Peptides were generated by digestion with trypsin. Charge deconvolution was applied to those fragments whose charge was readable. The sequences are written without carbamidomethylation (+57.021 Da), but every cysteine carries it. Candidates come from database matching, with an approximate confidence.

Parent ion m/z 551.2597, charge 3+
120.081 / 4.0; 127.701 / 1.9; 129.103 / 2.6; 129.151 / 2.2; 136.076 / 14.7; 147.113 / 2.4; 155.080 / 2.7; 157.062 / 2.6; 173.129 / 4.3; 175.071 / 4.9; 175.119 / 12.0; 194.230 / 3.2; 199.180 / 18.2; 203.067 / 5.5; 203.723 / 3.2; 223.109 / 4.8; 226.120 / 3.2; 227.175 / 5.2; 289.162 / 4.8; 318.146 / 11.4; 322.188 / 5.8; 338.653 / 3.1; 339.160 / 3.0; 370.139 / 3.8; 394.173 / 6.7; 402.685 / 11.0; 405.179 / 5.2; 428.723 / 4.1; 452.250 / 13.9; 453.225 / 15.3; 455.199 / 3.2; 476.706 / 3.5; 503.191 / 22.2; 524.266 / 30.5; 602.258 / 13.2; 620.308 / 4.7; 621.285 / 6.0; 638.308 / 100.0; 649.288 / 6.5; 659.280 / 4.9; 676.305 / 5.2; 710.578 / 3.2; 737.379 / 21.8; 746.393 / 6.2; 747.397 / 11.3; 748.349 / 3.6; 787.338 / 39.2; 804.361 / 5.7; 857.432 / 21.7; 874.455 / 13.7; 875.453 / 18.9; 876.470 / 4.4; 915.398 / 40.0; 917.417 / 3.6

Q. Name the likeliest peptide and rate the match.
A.
- SDYHVGQQVNAMFR: 0.99

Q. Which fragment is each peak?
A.
120.081  Imm-F
136.076  Imm-Y
175.071  a2
175.119  y1
203.067  b2
322.188  y2
394.173  b7^2
453.225  y3
503.191  b4
524.266  y4
602.258  b5
621.285  y5-NH3
638.308  y5
659.280  b6
737.379  y6
787.338  b7
915.398  b8

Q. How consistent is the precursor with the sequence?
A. The calculated m/z comes out at 551.2597, for an error of 0.0 ppm.

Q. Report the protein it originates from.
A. Cleavage and polyadenylation specificity factor subunit 1 (LOC113499249, A0A7E5W4M1, Trichoplusia ni), residues 1323 to 1336.

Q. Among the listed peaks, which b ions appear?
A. b2, b4, b5, b6, b7 and b8.